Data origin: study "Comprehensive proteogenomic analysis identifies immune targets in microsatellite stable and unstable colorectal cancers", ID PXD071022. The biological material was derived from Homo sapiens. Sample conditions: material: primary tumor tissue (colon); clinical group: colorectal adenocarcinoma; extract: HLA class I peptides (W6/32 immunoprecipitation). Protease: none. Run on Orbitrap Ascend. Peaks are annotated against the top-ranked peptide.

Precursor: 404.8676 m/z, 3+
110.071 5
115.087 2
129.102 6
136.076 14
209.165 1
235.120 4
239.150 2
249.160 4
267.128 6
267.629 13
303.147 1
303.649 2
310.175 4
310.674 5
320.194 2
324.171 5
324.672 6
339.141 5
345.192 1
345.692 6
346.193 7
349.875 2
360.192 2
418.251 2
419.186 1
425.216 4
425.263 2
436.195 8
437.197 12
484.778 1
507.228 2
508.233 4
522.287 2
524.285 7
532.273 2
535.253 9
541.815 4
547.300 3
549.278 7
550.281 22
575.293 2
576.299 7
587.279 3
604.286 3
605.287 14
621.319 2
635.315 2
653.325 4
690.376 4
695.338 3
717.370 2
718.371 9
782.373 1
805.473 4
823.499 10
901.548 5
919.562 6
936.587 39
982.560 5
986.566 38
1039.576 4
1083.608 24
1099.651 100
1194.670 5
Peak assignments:
425.22,y3 +RSY
524.29,y4 +V
653.33,y5 +E
782.37,y6 +E
635.32,y5-18
136.08,imm. Y
Rank 1: KSSQEEVRSY - 0.90
Molecular formula: C50H81N15O20 | Monoisotopic mass: 1211.5782 Da | Explained intensity: 6% | Source protein: Heterogeneous nuclear ribonucleoprotein F (HNRNPF, P52597) | Neutral mass: 1211.581 Da | Residues the ladder does not order: K1-Q4, R8-Y10